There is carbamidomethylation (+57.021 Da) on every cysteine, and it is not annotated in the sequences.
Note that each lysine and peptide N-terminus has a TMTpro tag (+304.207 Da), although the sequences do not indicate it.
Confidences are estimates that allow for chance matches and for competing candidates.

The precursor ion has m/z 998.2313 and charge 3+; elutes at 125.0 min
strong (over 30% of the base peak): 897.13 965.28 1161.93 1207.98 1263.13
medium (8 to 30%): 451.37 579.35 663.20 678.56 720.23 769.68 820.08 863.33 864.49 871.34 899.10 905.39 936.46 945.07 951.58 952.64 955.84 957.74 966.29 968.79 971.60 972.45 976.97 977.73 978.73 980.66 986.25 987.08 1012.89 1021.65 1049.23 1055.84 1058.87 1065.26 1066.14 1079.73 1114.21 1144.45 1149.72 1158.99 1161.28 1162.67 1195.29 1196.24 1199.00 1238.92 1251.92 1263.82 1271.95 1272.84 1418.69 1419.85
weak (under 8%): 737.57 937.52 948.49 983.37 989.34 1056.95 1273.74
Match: KPTEFIGGVTSTSQSWVQK
ID confidence: 99%
Other candidates: none
Chemical formula: C117[13C]21H221N27[15N]6O39; Calculated mass: 2991.6851 Da; Precursor mass error: -4.4 ppm; Share of listed intensity explained: 42%; Cleavages seen: 11 of 18; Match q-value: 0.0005; Protein: Band 4.1-like protein 3 (EPB41L3, Q9Y2J2); Protein positions: 807-825; Species: Homo sapiens; Observed mass: 2991.672 Da
Fragment annotation: [(451.37, "y1"), (579.35, "y2"), (663.20, "b6^2+"), (678.56, "y3"), (737.57, "b1"), (769.68, "b9^2+"), (820.08, "b10^2+"), (864.49, "y4"), (948.49, "b13-H2O^2+"), (951.58, "y5"), (952.64, "y5 iso1"), (957.74, "b13^2+"), (965.28, "y15^2+"), (1021.65, "b14^2+"), (1065.26, "b15^2+"), (1079.73, "y6"), (1207.98, "b17^2+"), (1263.13, "b18-H2O^2+ or b18-NH3^2+"), (1271.95, "b18^2+")]

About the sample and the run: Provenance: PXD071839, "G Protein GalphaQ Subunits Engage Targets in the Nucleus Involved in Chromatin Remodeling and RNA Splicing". Sampled organism(s): Homo sapiens. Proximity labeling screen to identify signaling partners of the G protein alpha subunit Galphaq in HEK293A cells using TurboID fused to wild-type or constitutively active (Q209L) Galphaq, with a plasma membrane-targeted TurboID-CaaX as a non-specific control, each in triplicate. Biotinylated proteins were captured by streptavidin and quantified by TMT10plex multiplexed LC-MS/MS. Sample details: strain: HEK293A; material: cells; extract: streptavidin pulldown of biotinylated proteins; multiplexed conditions: Galphaq(Q209L)-TurboID, Galphaq(wild type)-TurboID, TurboID-CaaX control. Digestion enzyme: trypsin. Measured on Orbitrap Fusion (CID). Low-resolution MS/MS; allow 0.5 m/z on fragment masses.